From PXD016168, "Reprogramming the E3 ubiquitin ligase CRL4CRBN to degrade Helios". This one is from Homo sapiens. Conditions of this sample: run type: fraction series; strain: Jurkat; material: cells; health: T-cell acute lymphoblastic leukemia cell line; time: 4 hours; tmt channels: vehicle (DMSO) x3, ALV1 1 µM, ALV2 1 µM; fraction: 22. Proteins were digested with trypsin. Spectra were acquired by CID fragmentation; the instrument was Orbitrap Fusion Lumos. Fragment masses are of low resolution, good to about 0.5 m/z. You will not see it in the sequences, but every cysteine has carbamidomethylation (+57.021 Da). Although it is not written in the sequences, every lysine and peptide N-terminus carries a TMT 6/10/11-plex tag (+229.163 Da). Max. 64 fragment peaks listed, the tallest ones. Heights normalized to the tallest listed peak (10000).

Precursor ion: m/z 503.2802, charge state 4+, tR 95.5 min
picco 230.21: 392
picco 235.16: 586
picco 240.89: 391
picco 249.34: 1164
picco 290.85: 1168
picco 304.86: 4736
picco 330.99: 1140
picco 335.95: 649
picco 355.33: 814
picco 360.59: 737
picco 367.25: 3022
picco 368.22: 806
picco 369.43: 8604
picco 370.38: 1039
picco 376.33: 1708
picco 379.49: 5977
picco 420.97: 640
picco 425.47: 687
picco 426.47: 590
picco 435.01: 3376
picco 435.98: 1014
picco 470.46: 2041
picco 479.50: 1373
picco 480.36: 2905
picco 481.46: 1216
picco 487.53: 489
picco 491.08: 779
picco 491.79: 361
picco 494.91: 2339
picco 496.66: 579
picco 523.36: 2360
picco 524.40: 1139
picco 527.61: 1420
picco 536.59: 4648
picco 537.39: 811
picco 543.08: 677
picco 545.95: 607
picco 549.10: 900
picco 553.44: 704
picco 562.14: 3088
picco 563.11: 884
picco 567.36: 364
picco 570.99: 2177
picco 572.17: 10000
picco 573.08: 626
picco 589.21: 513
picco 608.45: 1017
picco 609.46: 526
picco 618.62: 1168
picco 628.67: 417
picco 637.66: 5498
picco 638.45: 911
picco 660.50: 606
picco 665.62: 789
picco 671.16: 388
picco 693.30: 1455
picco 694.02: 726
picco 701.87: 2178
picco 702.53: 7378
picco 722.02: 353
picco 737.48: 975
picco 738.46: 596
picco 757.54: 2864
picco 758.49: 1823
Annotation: 376.33 is y1+, 523.36 is y2+, 660.50 is y3+, 757.54 is y4+, 379.49 is y4++, 479.50 is y6++, 536.59 is y7++, 572.17 is y8++, 637.66 is y9++, 701.87 is y10++, 367.25 is b1+, 480.36 is b2+, 608.45 is b3+, 304.86 is b3++, 737.48 is b4+, 369.43 is b4++, 435.01 is b5++, 570.99 is b8++, 470.46 is b6++ or y6-H2O++, 527.61 is b7++ or y7-H2O++, 368.22 is b1+ 13C, 481.46 is b2+ 13C, 609.46 is b3+ 13C, 738.46 is b4+ 13C, 758.49 is y4+ 13C
First choice: HLQEMANSLPHFK (prob. 99%)
PTMs: only the fixed ones
Elemental formula: C85[13C]8H146N22[15N]2O23S
Calculated mass: 2009.0922 Da
Intensity explained: 65%
Bond coverage: 12 of 12
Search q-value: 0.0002
Protein's organism: Homo sapiens